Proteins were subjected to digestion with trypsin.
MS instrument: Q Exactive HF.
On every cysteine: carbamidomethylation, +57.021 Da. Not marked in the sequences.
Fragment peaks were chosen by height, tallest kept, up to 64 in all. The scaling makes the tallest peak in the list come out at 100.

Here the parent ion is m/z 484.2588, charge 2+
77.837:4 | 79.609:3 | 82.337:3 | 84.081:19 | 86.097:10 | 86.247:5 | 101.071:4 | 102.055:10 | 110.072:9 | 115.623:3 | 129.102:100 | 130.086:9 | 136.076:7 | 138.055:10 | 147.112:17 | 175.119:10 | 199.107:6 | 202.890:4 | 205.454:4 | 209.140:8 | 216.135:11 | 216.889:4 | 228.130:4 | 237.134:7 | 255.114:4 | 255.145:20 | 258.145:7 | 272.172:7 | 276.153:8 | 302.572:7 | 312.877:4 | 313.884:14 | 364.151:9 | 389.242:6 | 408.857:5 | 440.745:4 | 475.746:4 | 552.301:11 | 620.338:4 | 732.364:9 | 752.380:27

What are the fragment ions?
147.112 y1 +K | 276.153 y2 +E | 389.242 y3 +L | 552.301 y4 +Y | 752.380 y6 +AE | 440.745 y7^2+ +K | 216.135 b2 +SK | 129.102 y1-H2O | 130.086 y1-NH3 | 258.145 y2-H2O | 199.107 b2-NH3 | 475.746 p-NH3^2+ | 364.151 int. AEY | 84.081 immonium K-NH3 | 86.097 immonium L/I | 102.055 immonium E | 136.076 immonium Y

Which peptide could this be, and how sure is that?
SKAEYLEK, probability 0.99

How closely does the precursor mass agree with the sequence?
By calculation the m/z is 484.2584, which means an error of +0.9 ppm.

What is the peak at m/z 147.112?
What appears at m/z 147.112 is y1, namely the last residue (K), charge 1+.

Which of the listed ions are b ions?
b2.